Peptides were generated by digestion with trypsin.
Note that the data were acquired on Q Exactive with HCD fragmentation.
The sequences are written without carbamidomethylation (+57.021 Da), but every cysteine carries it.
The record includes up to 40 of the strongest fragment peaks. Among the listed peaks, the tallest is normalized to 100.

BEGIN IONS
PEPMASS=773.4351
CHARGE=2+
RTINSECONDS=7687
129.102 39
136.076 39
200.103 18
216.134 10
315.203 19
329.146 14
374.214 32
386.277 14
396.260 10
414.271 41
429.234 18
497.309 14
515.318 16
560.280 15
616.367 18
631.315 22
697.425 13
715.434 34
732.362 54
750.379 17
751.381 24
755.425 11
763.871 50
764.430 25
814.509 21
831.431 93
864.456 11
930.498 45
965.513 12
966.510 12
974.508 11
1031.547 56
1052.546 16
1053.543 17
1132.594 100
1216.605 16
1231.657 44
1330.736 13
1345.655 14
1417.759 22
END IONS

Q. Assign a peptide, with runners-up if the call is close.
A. KSVVTTVVTAADAAGR - confident, 99%

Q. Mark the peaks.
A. 200.103: AAG internal, 216.134: b2, 315.203: b3, 329.146: AADA internal, 374.214: y4, 386.277: a4, 396.260: b4-H2O, 414.271: b4, 497.309: b5-H2O, 515.318: b5, 560.280: y6, 616.367: b6, 631.315: y7, 697.425: b7-H2O, 715.434: b7, 732.362: y8, 764.430: precursor-H2O 2+, 814.509: b8, 831.431: y9, 930.498: y10, 1031.547: y11, 1132.594: y12, 1231.657: y13, 1330.736: y14, 1417.759: y15

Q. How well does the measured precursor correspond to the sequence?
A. The error is +2.2 ppm, given a calculated m/z of 773.4334.

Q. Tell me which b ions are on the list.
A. b2, b3, b4, b5, b6, b7 and b8.

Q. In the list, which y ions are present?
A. y4, y6, y7, y8, y9, y10, y11, y12, y13, y14 and y15.